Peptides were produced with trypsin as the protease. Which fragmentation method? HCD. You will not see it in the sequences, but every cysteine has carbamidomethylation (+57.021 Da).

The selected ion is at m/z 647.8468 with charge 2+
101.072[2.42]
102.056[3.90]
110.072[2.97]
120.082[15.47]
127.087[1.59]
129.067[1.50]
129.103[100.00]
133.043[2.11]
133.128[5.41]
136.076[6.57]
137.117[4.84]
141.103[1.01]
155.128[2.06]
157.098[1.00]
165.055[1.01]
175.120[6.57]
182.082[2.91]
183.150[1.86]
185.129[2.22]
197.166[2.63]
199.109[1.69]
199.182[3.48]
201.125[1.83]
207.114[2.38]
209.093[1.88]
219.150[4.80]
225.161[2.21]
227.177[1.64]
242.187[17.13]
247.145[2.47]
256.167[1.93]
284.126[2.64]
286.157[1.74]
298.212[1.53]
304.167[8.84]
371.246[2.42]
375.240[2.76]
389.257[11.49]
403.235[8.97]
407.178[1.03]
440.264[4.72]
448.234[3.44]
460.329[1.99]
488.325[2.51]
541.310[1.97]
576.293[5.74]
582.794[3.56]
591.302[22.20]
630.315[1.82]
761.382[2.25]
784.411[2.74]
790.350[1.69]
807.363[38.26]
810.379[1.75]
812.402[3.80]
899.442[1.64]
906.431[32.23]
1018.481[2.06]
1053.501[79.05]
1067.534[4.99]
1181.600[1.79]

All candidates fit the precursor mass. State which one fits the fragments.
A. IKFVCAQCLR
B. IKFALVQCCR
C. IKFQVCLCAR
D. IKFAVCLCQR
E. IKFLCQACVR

It's A: IKFVCAQCLR. Count the b and y ions that match: 11 for A, 7 for B, 7 for C, 8 for D and 7 for E.

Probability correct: 0.99
Peak identities:
m/z 101.072: imm. Q
m/z 120.082: imm. F
m/z 133.043: imm. C(cam)
m/z 175.120: y1
m/z 219.150: int. FV-CO
m/z 225.161: b2-NH3
m/z 242.187: b2
m/z 247.145: int. FV
m/z 371.246: b3-H2O
m/z 375.240: int. KFV
m/z 389.257: b3
m/z 407.178: int. FVC
m/z 448.234: y3
m/z 460.329: a4
m/z 488.325: b4
m/z 576.293: y4
m/z 582.794: y9-NH3^2+
m/z 591.302: y9^2+
m/z 807.363: y6
m/z 906.431: y7
m/z 1053.501: y8
m/z 1181.600: y9